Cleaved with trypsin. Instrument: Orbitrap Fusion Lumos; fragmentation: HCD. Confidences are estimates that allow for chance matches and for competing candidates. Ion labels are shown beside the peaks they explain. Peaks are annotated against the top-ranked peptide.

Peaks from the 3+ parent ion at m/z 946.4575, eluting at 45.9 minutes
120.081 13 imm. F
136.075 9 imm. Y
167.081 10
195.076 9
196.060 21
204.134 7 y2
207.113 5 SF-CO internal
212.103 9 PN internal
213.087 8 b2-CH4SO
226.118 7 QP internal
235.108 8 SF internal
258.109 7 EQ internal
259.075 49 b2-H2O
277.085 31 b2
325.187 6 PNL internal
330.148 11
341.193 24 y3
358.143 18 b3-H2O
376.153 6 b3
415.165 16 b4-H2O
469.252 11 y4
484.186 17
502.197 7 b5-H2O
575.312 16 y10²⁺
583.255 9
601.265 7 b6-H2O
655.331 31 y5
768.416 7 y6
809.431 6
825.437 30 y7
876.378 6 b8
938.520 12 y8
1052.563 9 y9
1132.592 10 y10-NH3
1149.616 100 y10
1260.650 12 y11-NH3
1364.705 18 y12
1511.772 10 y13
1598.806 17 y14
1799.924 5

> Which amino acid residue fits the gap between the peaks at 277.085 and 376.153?
Measured gap 99.068 versus residue mass 99.068: a match to valine (V).

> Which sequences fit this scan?
EM(ox)VGSVEQYSLSFSQPNLGIWQHGK
Posterior probability: 99%

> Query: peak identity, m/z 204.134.
m/z: 204.134 | Ion: y2 | Description: the last 2 residues (GK), charge 1+

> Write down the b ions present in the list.
b2, b3 and b8.

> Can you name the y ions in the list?
y2, y3, y4, y5, y6, y7, y8, y9, y10, y12, y13 and y14.

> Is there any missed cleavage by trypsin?
No.